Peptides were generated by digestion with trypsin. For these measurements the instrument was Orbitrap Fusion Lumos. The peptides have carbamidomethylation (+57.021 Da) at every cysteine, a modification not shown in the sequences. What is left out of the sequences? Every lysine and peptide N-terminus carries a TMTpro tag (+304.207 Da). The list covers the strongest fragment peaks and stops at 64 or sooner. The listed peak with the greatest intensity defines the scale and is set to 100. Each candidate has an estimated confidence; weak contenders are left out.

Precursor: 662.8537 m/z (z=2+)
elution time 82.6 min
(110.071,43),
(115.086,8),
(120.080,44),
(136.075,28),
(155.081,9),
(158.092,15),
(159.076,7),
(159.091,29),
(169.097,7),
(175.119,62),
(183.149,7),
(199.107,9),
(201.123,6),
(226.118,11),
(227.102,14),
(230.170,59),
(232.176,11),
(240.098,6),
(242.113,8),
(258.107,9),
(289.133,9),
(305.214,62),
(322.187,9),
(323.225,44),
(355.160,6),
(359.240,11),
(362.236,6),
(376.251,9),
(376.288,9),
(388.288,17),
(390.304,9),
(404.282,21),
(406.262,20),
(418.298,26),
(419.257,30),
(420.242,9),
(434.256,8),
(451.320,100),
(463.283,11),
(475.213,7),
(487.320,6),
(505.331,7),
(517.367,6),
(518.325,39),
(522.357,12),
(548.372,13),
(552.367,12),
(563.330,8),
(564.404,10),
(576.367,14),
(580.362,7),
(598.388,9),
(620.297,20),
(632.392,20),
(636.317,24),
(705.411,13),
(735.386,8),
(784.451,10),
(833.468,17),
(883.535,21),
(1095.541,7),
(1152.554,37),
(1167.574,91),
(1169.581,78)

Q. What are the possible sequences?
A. GTLEQWMR
Assignment confidence: near certain

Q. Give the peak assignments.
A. 158.092 y1-NH3+; 159.091 Imm-W; 175.119 y1+; 289.133 y2-NH3+; 305.214 whole tag; 362.236 b1+; 463.283 b2+; 475.213 y3-NH3+; 548.372 a3+; 576.367 b3+; 620.297 y4+; 705.411 b4+; 833.468 b5+

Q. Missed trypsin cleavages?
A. No site was missed.

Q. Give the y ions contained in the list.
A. y1 and y4.

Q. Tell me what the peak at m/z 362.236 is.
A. The peak at m/z 362.236 is b1+: the first residue (G), charge 1+.

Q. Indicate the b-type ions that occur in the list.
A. b1, b2, b3, b4 and b5.